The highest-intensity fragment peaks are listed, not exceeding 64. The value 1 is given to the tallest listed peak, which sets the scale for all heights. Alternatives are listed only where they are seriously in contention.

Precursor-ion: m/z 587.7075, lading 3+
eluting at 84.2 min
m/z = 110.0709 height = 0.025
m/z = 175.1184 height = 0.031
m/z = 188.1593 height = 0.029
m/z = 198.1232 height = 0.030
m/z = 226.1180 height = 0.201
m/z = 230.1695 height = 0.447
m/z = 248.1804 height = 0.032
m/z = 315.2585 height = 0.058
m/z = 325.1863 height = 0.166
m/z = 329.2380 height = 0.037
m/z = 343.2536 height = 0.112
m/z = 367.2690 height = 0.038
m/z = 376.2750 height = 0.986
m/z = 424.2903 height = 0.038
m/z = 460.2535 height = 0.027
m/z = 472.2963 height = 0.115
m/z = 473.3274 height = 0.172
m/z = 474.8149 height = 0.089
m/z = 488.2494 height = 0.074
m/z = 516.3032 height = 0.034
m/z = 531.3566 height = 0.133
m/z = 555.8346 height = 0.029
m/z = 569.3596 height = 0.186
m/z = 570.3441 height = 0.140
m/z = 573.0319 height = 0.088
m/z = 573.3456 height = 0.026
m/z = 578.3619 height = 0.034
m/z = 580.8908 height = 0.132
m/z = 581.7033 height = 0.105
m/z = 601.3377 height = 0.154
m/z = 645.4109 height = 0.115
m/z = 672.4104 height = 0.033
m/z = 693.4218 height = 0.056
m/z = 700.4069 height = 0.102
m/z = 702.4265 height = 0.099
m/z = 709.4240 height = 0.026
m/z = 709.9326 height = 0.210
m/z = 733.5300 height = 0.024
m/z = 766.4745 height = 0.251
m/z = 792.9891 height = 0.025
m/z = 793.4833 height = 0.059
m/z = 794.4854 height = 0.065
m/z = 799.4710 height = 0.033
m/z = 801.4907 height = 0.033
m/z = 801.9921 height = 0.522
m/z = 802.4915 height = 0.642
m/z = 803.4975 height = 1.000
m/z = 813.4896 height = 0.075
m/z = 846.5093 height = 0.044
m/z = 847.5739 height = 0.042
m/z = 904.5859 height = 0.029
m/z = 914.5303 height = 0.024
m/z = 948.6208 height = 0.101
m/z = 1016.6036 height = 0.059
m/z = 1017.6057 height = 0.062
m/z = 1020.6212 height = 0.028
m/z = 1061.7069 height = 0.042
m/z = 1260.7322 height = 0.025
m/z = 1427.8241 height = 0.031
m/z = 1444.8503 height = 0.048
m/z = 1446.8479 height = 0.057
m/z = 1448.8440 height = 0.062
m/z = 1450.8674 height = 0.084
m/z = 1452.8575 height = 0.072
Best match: [+229.1629]-LEEVLTNK[+229.1629]K[+229.1629]
ID confidence: 0.99
Mods: a TMT 6/10/11-plex tag on the N-terminus, a TMT 6/10/11-plex tag on K8 and a TMT 6/10/11-plex tag on K9 | Formula: C71[13C]12H144N15[15N]3O22 | Calculated mass: 1760.1016 Da | Mass error: -0.5 ppm | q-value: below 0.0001 | From protein: Glutathione-dependent dehydroascorbate reductase (GSTO1, A0ABI7VZF3) | Protein's organism: Felis catus | Order taken from the database: none
Explained peaks:
m/z = 110.0709 height = 0.025 ion = ?
m/z = 175.1184 height = 0.031 ion = ?
m/z = 188.1593 height = 0.029 ion = ?
m/z = 198.1232 height = 0.030 ion = ?
m/z = 226.1180 height = 0.201 ion = ?
m/z = 230.1695 height = 0.447 ion = cleaved tag
m/z = 248.1804 height = 0.032 ion = ?
m/z = 315.2585 height = 0.058 ion = a1
m/z = 325.1863 height = 0.166 ion = ?
m/z = 329.2380 height = 0.037 ion = ?
m/z = 343.2536 height = 0.112 ion = b1
m/z = 367.2690 height = 0.038 ion = y2^2+
m/z = 376.2750 height = 0.986 ion = y1
m/z = 424.2903 height = 0.038 ion = y3^2+
m/z = 460.2535 height = 0.027 ion = ?
m/z = 472.2963 height = 0.115 ion = b2
m/z = 473.3274 height = 0.172 ion = ?
m/z = 474.8149 height = 0.089 ion = y4^2+
m/z = 488.2494 height = 0.074 ion = ?
m/z = 516.3032 height = 0.034 ion = ?
m/z = 531.3566 height = 0.133 ion = y5^2+
m/z = 555.8346 height = 0.029 ion = ?
m/z = 569.3596 height = 0.186 ion = ?
m/z = 570.3441 height = 0.140 ion = ?
m/z = 573.0319 height = 0.088 ion = ?
m/z = 573.3456 height = 0.026 ion = a3
m/z = 578.3619 height = 0.034 ion = ?
m/z = 580.8908 height = 0.132 ion = y6^2+
m/z = 581.7033 height = 0.105 ion = parent-H2O^3+
m/z = 601.3377 height = 0.154 ion = b3
m/z = 645.4109 height = 0.115 ion = y7^2+
m/z = 672.4104 height = 0.033 ion = a4
m/z = 693.4218 height = 0.056 ion = b8^2+
m/z = 700.4069 height = 0.102 ion = b4
m/z = 702.4265 height = 0.099 ion = ?
m/z = 709.4240 height = 0.026 ion = ?
m/z = 709.9326 height = 0.210 ion = y8^2+
m/z = 733.5300 height = 0.024 ion = y2
m/z = 766.4745 height = 0.251 ion = ?
m/z = 792.9891 height = 0.025 ion = ?
m/z = 793.4833 height = 0.059 ion = ?
m/z = 794.4854 height = 0.065 ion = ?
m/z = 799.4710 height = 0.033 ion = ?
m/z = 801.4907 height = 0.033 ion = ?
m/z = 801.9921 height = 0.522 ion = ?
m/z = 802.4915 height = 0.642 ion = ?
m/z = 803.4975 height = 1.000 ion = ?
m/z = 813.4896 height = 0.075 ion = b5
m/z = 846.5093 height = 0.044 ion = ?
m/z = 847.5739 height = 0.042 ion = y3
m/z = 904.5859 height = 0.029 ion = ?
m/z = 914.5303 height = 0.024 ion = b6
m/z = 948.6208 height = 0.101 ion = y4
m/z = 1016.6036 height = 0.059 ion = ?
m/z = 1017.6057 height = 0.062 ion = ?
m/z = 1020.6212 height = 0.028 ion = ?
m/z = 1061.7069 height = 0.042 ion = y5
m/z = 1260.7322 height = 0.025 ion = ?
m/z = 1427.8241 height = 0.031 ion = ?
m/z = 1444.8503 height = 0.048 ion = ?
m/z = 1446.8479 height = 0.057 ion = ?
m/z = 1448.8440 height = 0.062 ion = ?
m/z = 1450.8674 height = 0.084 ion = ?
m/z = 1452.8575 height = 0.072 ion = ?

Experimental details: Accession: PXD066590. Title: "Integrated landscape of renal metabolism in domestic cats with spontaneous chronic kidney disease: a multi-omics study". Sample from Felis catus. Conditions of this sample: material: kidney cortex. Cleaved with trypsin. Acquisition was done on Orbitrap Fusion Lumos.